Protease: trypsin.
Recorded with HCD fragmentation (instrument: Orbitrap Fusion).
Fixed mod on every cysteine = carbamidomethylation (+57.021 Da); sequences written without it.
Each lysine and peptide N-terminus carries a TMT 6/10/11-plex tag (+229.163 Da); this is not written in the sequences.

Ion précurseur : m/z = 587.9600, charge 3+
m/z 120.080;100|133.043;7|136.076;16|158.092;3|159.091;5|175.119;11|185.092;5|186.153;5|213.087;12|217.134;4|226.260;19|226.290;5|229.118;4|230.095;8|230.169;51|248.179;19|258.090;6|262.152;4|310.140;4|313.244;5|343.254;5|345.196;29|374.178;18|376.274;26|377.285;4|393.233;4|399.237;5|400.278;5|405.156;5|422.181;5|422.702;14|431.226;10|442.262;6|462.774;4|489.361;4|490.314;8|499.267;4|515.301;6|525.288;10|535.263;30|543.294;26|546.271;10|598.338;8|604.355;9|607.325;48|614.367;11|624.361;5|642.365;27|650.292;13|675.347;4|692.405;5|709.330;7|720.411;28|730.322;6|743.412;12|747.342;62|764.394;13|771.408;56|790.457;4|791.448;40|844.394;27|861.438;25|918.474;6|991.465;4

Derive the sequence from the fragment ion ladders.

The 3+ precursor ion, m/z 587.9600, has neutral mass 1760.858 Da.

The y ladder begins at 19.018 (water plus a proton) and is read from the C-terminus:
y1 175.119: +156.101 = R
y2 262.152: +87.033 = S
y3 422.181: +160.029 = C(+57.02)
y4 535.263: +113.082 = L/I
y5 650.292: +115.029 = D
y6 747.342: +97.050 = P
y7 844.394: +97.052 = P
y8 991.465: +147.071 = F
Remainder from the last y ion to MH+: 770.40 = a gap, left open

b ladder (N-terminus first), start = proton (1.007):
b1 345.196: +344.189 = D with the terminal +229.16
b3 543.294: +198.098 = a gap that could be P + T
b4 642.365: +99.071 = V
b5 771.408: +129.043 = E
b6 918.474: +147.066 = F

Partial sequence: D[198.098]VEFPPDLCSR. Any L could be I.

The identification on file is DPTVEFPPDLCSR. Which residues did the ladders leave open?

PT weighs 198.100, for the gap of 198.098.
Its calculated mass is 1760.861 Da, and the precursor gives 1760.858.

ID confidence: very high
Peak identities: 175.119 y1; 262.152 y2; 422.181 y3; 535.263 y4; 650.292 y5; 747.342 y6; 374.178 y6++; 844.394 y7; 422.702 y7++; 991.465 y8; 345.196 b1; 543.294 b3; 642.365 b4; 771.408 b5; 918.474 b6; 158.092 y1-NH3; 405.156 y3-NH3; 730.322 y6-NH3; 525.288 b3-H2O; 624.361 b4-H2O; 515.301 a3; 614.367 a4; 743.412 a5; 185.092 int. PD-CO; 213.087 int. PD; 229.118 int. VE; 310.140 int. PPD; 120.080 imm(F); 133.043 imm(C(cam)); 230.169 cleaved tag